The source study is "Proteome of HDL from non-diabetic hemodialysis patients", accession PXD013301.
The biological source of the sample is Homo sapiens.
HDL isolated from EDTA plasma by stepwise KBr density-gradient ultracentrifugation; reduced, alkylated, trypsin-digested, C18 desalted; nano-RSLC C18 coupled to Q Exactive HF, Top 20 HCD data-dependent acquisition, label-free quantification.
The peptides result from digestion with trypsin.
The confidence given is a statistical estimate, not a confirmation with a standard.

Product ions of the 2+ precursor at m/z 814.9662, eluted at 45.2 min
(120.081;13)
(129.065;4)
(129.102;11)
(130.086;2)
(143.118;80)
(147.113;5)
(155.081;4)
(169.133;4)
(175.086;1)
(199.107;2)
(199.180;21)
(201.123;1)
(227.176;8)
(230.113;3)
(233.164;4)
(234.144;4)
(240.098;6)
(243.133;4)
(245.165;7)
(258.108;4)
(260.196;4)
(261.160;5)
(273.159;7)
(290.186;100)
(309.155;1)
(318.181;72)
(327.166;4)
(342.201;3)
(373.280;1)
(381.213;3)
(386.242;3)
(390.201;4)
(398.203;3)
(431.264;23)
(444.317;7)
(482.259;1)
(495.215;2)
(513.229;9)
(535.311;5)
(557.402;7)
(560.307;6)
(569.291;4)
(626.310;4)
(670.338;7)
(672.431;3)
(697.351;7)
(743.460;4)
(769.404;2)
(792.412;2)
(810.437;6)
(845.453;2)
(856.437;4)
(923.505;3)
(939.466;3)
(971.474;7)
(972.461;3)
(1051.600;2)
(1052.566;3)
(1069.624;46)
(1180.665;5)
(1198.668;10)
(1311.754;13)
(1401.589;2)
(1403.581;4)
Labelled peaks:
120.081,F immonium
129.102,y1-H2O
130.086,y1-NH3
143.118,a1
147.113,y1
199.107,int. PT
199.180,int. LL-CO
227.176,int. LL
230.113,int. TQ
233.164,int. FL-CO
243.133,int. LE
260.196,y2
261.160,int. FL
290.186,a2
309.155,int. PTQ-H2O
318.181,b2
327.166,int. PTQ
373.280,y3
390.201,int. FLE
398.203,int. PTQA
431.264,b3
444.317,y4
513.229,int. PTQAD
535.311,y10 2+
557.402,y5
560.307,b4
626.310,int. PTQADI
672.431,y6
743.460,y7
1069.624,y10
1180.665,y11-H2O
1198.668,y11
1311.754,y12
First choice: (cam)-LFLEPTQADIALLK [0.70]